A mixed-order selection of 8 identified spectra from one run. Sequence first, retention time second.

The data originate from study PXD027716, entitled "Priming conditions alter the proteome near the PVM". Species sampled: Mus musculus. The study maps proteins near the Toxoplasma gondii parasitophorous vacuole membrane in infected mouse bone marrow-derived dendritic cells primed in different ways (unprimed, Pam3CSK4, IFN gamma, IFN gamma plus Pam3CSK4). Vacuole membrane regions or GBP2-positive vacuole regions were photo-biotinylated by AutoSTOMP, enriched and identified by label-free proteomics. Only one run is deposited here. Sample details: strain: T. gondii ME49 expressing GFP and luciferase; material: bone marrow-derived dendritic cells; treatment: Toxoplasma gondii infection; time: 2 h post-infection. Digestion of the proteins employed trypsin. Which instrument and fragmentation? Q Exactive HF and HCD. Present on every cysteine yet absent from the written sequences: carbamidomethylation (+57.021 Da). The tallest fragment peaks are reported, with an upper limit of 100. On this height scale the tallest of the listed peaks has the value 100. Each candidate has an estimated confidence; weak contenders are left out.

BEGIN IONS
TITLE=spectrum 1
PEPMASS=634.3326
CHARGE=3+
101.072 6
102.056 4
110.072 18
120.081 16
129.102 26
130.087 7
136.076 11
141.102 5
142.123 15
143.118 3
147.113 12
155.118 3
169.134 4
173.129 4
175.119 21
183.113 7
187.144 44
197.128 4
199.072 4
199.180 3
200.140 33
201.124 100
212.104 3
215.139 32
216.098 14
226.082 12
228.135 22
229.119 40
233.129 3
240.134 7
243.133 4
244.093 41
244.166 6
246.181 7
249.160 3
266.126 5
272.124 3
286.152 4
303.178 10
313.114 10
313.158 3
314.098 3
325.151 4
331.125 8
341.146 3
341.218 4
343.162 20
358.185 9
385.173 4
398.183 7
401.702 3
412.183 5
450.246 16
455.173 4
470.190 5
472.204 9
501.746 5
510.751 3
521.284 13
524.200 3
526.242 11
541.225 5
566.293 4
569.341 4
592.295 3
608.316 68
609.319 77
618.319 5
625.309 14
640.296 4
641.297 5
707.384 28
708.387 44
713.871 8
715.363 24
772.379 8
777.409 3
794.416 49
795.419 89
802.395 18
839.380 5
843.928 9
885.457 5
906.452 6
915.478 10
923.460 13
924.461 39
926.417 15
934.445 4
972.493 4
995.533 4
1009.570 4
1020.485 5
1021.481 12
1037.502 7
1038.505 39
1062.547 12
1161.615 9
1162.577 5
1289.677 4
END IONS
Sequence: ITPYHQVFLSPNEEVK - secure
Assigned peaks: 147.113 y1; 246.181 y2; 715.363 y6; 358.185 y6 2+; 802.395 y7; 401.702 y7 2+; 915.478 y8; 1062.547 y9; 1161.615 y10; 1289.677 y11; 713.871 y12 2+; 843.928 y14 2+; 215.139 b2; 129.102 y1-H2O; 130.087 y1-NH3; 197.128 b2-H2O; 187.144 a2; 101.072 imm Q; 102.056 imm E; 110.072 imm H; 120.081 imm F; 136.076 imm Y
Apparently also in the isolation window: DLNESVSAFQR, charge 2, m/z 633.31; its peaks: 175.119 y1; 229.119 b2; 303.178 y2; 343.162 b3; 450.246 y3; 472.204 b4; 521.284 y4; 608.316 y5; 707.384 y6; 794.416 y7; 923.460 y8; 1037.502 y9
tR = 43.9 min

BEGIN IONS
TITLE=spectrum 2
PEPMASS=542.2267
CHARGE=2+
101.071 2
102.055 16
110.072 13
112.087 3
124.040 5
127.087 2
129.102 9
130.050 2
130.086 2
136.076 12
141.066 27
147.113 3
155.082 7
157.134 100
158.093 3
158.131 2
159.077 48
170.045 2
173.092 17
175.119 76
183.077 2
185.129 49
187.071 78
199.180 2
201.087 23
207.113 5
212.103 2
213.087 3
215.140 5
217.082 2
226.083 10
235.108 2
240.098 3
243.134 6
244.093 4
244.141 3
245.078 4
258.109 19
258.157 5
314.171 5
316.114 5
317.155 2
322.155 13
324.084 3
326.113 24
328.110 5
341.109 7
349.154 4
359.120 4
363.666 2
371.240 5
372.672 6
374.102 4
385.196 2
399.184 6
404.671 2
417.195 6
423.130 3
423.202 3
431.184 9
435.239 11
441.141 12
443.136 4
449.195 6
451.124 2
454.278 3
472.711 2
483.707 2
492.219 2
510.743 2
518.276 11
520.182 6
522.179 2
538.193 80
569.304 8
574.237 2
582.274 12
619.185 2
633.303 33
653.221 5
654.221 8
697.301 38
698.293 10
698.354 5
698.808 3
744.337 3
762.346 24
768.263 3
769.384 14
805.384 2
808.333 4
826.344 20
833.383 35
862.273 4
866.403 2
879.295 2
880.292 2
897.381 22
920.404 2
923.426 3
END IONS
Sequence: GEAEDM[+15.9949]LM[+15.9949]R - secure
Assigned peaks: 175.119 y1; 322.155 y2; 435.239 y3; 582.274 y4; 697.301 y5; 349.154 y5 2+; 826.344 y6; 897.381 y7; 449.195 y7 2+; 187.071 b2; 258.109 b3; 158.093 y1-NH3; 258.157 y2-CH4SO; 371.240 y3-CH4SO; 518.276 y4-CH4SO; 633.303 y5-CH4SO; 317.155 y5-CH4SO 2+; 762.346 y6-CH4SO; 808.333 y6-H2O; 404.671 y6-H2O 2+; 833.383 y7-CH4SO; 417.195 y7-CH4SO 2+; 240.098 b3-H2O; 159.077 a2; 316.114 int AED; 102.055 imm E; 112.087 imm R-NH3
tR = 20.8 min

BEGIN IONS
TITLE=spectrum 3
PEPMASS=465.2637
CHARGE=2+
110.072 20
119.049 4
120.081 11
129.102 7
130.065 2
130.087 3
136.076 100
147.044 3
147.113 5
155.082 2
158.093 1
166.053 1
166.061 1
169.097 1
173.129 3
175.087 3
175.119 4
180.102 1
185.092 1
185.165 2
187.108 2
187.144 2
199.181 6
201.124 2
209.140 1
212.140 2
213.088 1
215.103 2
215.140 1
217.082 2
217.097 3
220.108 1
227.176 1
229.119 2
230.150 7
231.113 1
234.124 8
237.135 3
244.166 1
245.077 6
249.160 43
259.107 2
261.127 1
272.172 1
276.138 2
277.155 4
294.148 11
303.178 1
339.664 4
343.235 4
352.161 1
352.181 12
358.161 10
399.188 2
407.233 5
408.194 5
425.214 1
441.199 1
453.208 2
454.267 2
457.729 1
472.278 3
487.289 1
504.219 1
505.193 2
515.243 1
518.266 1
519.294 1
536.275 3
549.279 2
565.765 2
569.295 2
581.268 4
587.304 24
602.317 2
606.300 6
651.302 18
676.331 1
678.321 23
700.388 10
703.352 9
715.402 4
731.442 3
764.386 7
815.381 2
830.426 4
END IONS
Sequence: LIPGYNPR - probable
Assigned peaks: 175.119 y1; 272.172 y2; 549.279 y4; 606.300 y5; 703.352 y6; 352.181 y6 2+; 227.176 b2; 158.093 y1-NH3; 199.181 a2; 136.076 imm Y
Apparently also in the isolation window: YLDELM[+15.9949]K, charge 2, m/z 464.23; its peaks: 147.113 y1; 277.155 b2; 294.148 y2; 407.233 y3; 536.275 y4; 651.302 y5; 764.386 y6
tR = 33.0 min

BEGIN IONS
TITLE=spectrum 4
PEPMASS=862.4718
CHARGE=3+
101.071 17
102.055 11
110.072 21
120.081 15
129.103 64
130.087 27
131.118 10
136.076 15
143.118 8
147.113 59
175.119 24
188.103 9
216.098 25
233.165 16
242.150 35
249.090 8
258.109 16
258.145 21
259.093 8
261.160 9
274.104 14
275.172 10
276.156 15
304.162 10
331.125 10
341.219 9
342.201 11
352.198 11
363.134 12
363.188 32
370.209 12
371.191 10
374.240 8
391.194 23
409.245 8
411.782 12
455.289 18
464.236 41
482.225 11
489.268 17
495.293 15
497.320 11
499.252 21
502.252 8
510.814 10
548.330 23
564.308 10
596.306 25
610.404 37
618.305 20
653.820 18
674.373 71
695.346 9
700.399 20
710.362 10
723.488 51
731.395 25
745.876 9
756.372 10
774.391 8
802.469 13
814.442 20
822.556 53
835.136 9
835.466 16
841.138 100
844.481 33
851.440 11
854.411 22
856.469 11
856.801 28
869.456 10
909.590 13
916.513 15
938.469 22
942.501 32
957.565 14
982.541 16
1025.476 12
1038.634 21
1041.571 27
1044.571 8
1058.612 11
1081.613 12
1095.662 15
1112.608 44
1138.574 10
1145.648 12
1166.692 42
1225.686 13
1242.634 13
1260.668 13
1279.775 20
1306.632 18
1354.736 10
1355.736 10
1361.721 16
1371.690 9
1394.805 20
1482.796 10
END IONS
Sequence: RLNIIIVSEGAIDM[+15.9949]QNKPITSEK - secure
Assigned peaks: 147.113 y1; 276.156 y2; 363.188 y3; 464.236 y4; 674.373 y6; 802.469 y7; 916.513 y8; 1044.571 y9; 596.306 y10 2+; 1306.632 y11; 653.820 y11 2+; 710.362 y12 2+; 745.876 y13 2+; 774.391 y14 2+; 497.320 b4; 610.404 b5; 723.488 b6; 822.556 b7; 411.782 b7 2+; 909.590 b8; 1038.634 b9; 1095.662 b10; 548.330 b10 2+; 1166.692 b11; 1279.775 b12; 1394.805 b13; 129.103 y1-H2O; 130.087 y1-NH3; 258.145 y2-H2O; 564.308 y10-CH4SO 2+; 1242.634 y11-CH4SO; 510.814 b9-H2O 2+; 841.138 parent-CH4SO 3+; 856.469 parent-H2O 3+; 856.801 parent-NH3 3+; 242.150 int GAI; 258.109 int EGA; 274.104 int SEG; 341.219 int LNI; 371.191 int EGAI; 101.071 imm Q; 102.055 imm E
tR = 49.4 min

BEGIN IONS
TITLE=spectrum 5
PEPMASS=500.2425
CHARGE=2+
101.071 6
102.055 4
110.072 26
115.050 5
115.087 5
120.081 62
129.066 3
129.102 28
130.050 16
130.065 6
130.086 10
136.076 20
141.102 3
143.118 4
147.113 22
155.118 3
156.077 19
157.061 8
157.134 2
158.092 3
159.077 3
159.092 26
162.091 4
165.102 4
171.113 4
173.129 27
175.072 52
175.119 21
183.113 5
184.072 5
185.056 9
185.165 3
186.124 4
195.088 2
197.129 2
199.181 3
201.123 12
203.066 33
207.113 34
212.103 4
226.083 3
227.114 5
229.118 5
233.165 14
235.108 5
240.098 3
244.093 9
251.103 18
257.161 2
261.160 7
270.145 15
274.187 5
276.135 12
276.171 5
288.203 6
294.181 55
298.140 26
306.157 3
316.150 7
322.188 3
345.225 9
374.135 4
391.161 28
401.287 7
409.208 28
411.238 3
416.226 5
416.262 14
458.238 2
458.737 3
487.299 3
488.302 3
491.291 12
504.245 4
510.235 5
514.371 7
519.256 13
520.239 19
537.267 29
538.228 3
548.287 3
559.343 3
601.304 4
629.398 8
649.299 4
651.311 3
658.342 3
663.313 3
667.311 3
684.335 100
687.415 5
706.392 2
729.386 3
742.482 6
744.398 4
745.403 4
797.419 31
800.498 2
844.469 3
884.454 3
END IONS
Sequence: DSLFQDFK - secure
Assigned peaks: 147.113 y1; 294.181 y2; 409.208 y3; 537.267 y4; 684.335 y5; 797.419 y6; 884.454 y7; 203.066 b2; 316.150 b3; 129.102 y1-H2O; 130.086 y1-NH3; 276.171 y2-H2O; 519.256 y4-H2O; 520.239 y4-NH3; 667.311 y5-NH3; 185.056 b2-H2O; 298.140 b3-H2O; 175.072 a2; 173.129 int SL-CO; 183.113 int SL-H2O; 201.123 int SL; 233.165 int LF-CO; 244.093 int QD; 261.160 int LF; 276.135 int FQ; 391.161 int FQD; 504.245 int LFQD; 538.228 int FQDF; 101.071 imm Q; 120.081 imm F
tR = 54.2 min

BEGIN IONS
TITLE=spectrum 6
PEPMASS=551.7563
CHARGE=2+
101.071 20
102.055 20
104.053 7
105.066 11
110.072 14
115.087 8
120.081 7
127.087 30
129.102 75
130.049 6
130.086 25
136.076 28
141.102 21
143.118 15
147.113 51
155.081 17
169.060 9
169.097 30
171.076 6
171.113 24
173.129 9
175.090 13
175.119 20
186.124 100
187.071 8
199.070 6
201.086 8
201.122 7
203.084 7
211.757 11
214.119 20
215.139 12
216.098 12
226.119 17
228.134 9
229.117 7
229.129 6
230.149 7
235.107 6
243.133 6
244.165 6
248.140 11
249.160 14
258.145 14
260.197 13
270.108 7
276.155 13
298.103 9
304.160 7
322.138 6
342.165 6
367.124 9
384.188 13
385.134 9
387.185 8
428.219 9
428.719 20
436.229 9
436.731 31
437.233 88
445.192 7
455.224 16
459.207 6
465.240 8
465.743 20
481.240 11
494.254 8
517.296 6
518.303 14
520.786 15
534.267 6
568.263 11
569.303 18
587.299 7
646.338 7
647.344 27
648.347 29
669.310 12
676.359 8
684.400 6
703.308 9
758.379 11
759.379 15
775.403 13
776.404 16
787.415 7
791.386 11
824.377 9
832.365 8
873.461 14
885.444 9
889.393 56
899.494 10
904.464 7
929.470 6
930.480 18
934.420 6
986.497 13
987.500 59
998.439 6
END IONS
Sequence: NVGYTYEEK - secure
Assigned peaks: 147.113 y1; 276.155 y2; 568.263 y4; 669.310 y5; 832.365 y6; 889.393 y7; 214.119 b2; 129.102 y1-H2O; 130.086 y1-NH3; 258.145 y2-H2O; 387.185 y3-H2O; 186.124 a2; 322.138 int GYT; 102.055 imm E; 136.076 imm Y
tR = 25.1 min

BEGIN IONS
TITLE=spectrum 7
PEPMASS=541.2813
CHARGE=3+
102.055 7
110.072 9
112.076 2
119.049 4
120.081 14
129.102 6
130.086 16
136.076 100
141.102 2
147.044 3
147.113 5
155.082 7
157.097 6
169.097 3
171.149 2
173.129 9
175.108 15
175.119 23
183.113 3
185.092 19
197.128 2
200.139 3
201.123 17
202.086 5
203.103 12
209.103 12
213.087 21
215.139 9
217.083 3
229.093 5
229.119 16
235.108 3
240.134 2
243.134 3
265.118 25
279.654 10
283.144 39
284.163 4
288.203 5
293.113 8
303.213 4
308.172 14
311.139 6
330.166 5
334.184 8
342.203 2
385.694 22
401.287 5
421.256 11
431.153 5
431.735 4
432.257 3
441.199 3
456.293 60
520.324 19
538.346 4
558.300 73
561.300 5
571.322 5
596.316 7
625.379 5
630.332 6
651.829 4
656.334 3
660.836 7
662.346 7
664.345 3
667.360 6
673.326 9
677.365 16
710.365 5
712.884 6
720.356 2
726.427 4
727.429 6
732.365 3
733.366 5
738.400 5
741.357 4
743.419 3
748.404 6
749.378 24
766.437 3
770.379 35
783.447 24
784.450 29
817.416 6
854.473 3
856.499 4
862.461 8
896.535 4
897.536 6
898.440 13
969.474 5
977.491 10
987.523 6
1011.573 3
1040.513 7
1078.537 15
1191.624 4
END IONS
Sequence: TTVEITDISTEEKR - secure
Assigned peaks: 175.119 y1; 303.213 y2; 432.257 y3; 561.300 y4; 662.346 y5; 749.378 y6; 862.461 y7; 431.735 y7 2+; 977.491 y8; 1078.537 y9; 1191.624 y10; 596.316 y10 2+; 660.836 y11 2+; 710.365 y12 2+; 203.103 b2; 651.829 y11-H2O 2+; 185.092 b2-H2O; 284.163 b3-H2O; 175.108 a2; 102.055 imm E
Apparently also in the isolation window: AHVIVM[+15.9949]AATNRPNSIDPALR, charge 4, m/z 541.29; its peaks: 209.103 b2; 288.203 y2; 308.172 b3; 421.256 b4; 456.293 y4; 520.324 b5; 571.322 y5; 667.360 b6; 738.400 b7
tR = 35.9 min

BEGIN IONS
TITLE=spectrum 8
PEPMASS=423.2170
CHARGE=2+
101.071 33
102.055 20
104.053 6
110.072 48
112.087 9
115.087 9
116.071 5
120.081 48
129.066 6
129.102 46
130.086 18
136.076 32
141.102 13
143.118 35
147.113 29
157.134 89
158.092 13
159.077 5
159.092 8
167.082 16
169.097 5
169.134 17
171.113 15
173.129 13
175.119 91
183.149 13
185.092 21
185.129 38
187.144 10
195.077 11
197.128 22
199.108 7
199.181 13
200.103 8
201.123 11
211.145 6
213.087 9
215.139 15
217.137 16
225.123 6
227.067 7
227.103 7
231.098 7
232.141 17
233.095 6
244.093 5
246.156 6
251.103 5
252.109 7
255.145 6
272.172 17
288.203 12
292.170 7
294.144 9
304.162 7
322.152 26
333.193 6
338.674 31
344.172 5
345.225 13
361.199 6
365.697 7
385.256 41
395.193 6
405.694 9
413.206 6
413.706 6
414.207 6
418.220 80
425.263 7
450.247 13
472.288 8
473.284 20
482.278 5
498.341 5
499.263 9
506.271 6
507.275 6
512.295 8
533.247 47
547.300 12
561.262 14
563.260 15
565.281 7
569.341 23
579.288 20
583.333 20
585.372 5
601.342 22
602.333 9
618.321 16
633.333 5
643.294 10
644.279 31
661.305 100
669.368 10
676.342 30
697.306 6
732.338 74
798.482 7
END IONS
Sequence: LAQDGWR - secure
Assigned peaks: 175.119 y1; 361.199 y2; 418.220 y3; 533.247 y4; 661.305 y5; 732.338 y6; 185.129 b2; 158.092 y1-NH3; 344.172 y2-NH3; 643.294 y5-H2O; 644.279 y5-NH3; 322.152 y5-H2O 2+; 157.134 a2; 101.071 imm Q; 112.087 imm R-NH3; 159.092 imm W
tR = 25.6 min